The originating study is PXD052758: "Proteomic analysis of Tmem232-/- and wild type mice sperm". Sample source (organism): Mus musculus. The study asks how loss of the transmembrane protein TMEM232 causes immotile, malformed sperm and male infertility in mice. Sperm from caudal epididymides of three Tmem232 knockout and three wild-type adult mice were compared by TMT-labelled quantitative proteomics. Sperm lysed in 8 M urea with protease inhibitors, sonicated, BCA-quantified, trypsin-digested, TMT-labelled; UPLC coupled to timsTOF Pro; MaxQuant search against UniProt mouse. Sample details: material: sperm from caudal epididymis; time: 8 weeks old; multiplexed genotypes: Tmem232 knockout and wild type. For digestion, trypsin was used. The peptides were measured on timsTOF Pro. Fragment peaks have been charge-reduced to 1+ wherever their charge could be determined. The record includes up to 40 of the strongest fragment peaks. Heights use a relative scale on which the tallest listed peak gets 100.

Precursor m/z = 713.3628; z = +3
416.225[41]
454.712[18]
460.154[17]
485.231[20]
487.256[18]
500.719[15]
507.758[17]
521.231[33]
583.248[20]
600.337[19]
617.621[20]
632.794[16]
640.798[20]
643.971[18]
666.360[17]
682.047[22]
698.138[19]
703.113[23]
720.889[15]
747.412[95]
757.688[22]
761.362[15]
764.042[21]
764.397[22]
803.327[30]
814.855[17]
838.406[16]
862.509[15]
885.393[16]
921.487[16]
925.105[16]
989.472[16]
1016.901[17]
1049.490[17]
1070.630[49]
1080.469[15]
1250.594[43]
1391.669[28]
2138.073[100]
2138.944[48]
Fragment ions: 416.225 is y4, 454.712 is b7²⁺, 487.256 is y5, 583.248 is b9²⁺, 600.337 is y6, 720.889 is y13-NH3²⁺, 747.412 is y7, 761.362 is b12-NH3²⁺, 1070.630 is y10, 1391.669 is b11, 2138.073 is precursor
Candidate: HC[+57.0215]FVHNLC[+57.0215]PLLFLAPSGR
Confidence: fairly high
PTMs: carbamidomethylation on C2 and carbamidomethylation on C8
Elemental formula: C97H148N28O23S2
Precursor mass error: -2.2 ppm
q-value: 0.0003
Protein's organism: Mus musculus